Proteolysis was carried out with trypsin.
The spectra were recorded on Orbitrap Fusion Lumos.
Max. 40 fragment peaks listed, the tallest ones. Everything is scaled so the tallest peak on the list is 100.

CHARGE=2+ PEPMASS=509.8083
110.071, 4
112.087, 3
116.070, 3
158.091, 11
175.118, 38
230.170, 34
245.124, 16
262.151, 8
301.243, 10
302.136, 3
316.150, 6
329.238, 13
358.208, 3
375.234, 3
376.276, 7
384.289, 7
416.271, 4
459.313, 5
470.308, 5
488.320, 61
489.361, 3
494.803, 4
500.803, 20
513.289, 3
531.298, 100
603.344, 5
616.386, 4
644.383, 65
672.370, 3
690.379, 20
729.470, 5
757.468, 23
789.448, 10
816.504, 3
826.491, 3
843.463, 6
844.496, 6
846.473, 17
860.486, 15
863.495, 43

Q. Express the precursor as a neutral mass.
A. 1017.602 Da, which is the difference m/z − 1.00728 multiplied by 2.

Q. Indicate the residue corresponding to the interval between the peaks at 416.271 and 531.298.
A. Observed 115.027, residue mass 115.027, matched to aspartate (D).

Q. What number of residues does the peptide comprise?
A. It contains 7 residues.

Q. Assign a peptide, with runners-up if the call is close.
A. [TMT6plex]-VSDLISR
Reliability: very high
Other candidates: none found

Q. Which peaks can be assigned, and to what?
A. 531.298 = b3+; 644.383 = b4+; 488.320 = y4+; 175.118 = y1+; 230.170 = cleaved tag; 757.468 = b5+; 690.379 = y6+; 500.803 = precursor-H2O++; 245.124 = y2-NH3+; 329.238 = b1+; 158.091 = y1-NH3+; 301.243 = a1+; 262.151 = y2+; 316.150 = int(SDL); 844.496 = b6+; 729.470 = a5+; 603.344 = y5+; 470.308 = y4-H2O+; 416.271 = b2+; 616.386 = a4+; 358.208 = y3-NH3+; 375.234 = y3+; 112.087 = imm R-NH3; 816.504 = a6+; 826.491 = b6-H2O+; 672.370 = y6-H2O+; 513.289 = b3-H2O+

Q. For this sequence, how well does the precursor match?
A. Calculated m/z 509.8084 implies an error of -0.1 ppm.

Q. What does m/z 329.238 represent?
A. m/z 329.238 represents b1+, namely the first residue (V), charge 1+.